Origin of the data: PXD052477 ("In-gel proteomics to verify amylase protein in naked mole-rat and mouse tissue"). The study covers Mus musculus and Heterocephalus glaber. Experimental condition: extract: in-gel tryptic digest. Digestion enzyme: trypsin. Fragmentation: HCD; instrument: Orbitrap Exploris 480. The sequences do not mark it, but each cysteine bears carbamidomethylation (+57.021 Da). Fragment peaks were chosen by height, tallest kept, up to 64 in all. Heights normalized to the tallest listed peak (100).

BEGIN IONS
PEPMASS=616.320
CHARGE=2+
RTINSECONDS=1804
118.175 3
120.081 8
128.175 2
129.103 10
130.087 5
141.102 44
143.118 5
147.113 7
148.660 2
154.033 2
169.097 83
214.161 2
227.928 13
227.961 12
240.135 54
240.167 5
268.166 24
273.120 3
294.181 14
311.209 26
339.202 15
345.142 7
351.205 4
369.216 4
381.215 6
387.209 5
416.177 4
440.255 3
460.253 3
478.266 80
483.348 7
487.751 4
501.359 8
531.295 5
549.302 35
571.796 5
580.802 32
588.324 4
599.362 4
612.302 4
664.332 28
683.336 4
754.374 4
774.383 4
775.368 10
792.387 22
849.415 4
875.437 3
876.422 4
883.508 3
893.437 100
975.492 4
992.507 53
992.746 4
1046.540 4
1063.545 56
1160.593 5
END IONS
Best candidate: APAVTQDAPSFK, probability 99%
Modified residues: none; Chemical formula: C55H86N14O18; Matched intensity: 89%; Bonds covered: 11 of 11; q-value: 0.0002; Measured neutral mass: 1230.625 Da; Order taken from the database: none
Fragment assignments: 147.113 [y1], 294.181 [y2], 381.215 [y3], 478.266 [y4], 549.302 [y5], 664.332 [y6], 792.387 [y7], 893.437 [y8], 992.507 [y9], 1063.545 [y10], 1160.593 [y11], 580.802 [y11^2], 169.097 [b2], 240.135 [b3], 339.202 [b4], 440.255 [b5], 683.336 [b7], 754.374 [b8], 129.103 [y1-H2O], 130.087 [y1-NH3], 460.253 [y4-H2O], 531.295 [y5-H2O], 774.383 [y7-H2O], 775.368 [y7-NH3], 875.437 [y8-H2O], 876.422 [y8-NH3], 975.492 [y9-NH3], 487.751 [y9-H2O^2], 571.796 [y11-H2O^2], 141.102 [a2], 311.209 [a4], 268.166 [internal PAV], 345.142 [internal TQD], 369.216 [internal PAVT], 416.177 [internal TQDA], 612.302 [internal PAVTQD], 120.081 [imm(F)]